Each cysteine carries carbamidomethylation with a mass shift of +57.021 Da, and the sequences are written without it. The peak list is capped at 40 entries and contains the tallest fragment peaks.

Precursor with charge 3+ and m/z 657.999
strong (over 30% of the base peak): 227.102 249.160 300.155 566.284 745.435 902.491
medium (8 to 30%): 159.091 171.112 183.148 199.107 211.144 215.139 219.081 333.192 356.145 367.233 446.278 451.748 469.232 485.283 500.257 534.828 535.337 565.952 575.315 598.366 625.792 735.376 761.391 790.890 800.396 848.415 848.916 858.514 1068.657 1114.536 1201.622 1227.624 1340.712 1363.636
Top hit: LYPEEILDTHWELWK
Assignment confidence: secure, 99%
Lower-ranked matches: none close
Modified residues: none | Calculated mass: 1970.9778 Da | Matched intensity: 45% | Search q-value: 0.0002 | Source protein: Cathepsin K (CTSK, P43235) | Measured neutral mass: 1970.975 Da | Cleavage: one end was not made by the enzyme | Residues whose order the peaks leave open: L1-Y2, P3-E4, T9-H10, W14-K15
Peaks accounted for:
  333.192 y2
  446.278 y3
  575.315 y4
  761.391 y5
  500.257 y7²⁺
  1114.536 y8
  1227.624 y9
  1340.712 y10
  735.376 y11²⁺
  848.415 y13²⁺
  565.952 y13³⁺
  790.890 y12-H2O²⁺
  249.160 a2
  356.145 int. PEE
  469.232 int. PEEI
  159.091 immonium W
  566.284 y13³⁺ M+1
  848.916 y13²⁺ M+1

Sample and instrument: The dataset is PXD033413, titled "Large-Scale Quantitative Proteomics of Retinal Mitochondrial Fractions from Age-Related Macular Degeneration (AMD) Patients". Source organism: Homo sapiens. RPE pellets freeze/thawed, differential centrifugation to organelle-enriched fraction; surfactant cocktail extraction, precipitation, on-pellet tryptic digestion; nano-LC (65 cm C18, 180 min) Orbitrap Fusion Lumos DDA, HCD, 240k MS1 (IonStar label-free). Experimental condition: material: retinal pigment epithelium, organelle-enriched fraction; clinical group: no AMD (Minnesota Grading System stage 1). Proteins were cut into peptides with trypsin. Data were collected on Orbitrap Fusion Lumos.